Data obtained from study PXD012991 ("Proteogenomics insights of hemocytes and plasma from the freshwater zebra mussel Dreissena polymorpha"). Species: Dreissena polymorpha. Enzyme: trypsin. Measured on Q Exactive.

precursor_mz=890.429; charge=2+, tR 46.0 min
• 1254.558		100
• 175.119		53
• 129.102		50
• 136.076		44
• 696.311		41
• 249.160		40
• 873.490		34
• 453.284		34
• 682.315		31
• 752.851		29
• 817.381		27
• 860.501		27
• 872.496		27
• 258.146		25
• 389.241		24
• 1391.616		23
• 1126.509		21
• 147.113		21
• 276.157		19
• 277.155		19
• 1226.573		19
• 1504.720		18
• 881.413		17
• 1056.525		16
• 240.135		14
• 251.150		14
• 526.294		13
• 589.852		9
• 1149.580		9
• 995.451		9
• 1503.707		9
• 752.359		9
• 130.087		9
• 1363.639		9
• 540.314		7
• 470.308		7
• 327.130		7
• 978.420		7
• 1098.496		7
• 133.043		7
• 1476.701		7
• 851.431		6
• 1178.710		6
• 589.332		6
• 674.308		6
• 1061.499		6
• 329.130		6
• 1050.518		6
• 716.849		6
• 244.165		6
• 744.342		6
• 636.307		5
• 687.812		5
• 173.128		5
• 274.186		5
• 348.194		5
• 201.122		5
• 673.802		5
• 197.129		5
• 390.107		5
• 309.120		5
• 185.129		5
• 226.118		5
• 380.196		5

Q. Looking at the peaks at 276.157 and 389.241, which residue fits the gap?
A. Peak-to-peak difference 113.084; matches leucine or isoleucine (L/I), residue mass 113.084.

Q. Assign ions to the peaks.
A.
y1-H2O+	129.102
y1-NH3+	130.087
immonium Y	136.076
y1+	147.113
internal LA	185.129
a2+	249.160
internal HL	251.150
y2-H2O+	258.146
y2+	276.157
b2+	277.155
b3+	348.194
internal HLE	380.196
y3+	389.241
y4+	526.294
b11-NH3++	687.812
b11++	696.311
y11++	716.849
b12-NH3++	744.342
y12++	752.359
b12++	752.851
b13++	817.381
prec-H2O++	881.413
b8-NH3+	978.420
b8+	995.451
y8+	1056.525
b9+	1126.509
b10+	1254.558
b11+	1391.616
a12+	1476.701
y12+	1503.707
b12+	1504.720

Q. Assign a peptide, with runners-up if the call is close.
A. YLANFDRDMQHLEK
How sure: confident

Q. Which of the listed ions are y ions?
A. y1, y2, y3, y4, y8, y11 and y12.

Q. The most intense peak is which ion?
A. At m/z 1254.558 the ion is b10+, which denotes the first 10 residues (YLANFDRDMQ), charge 1+.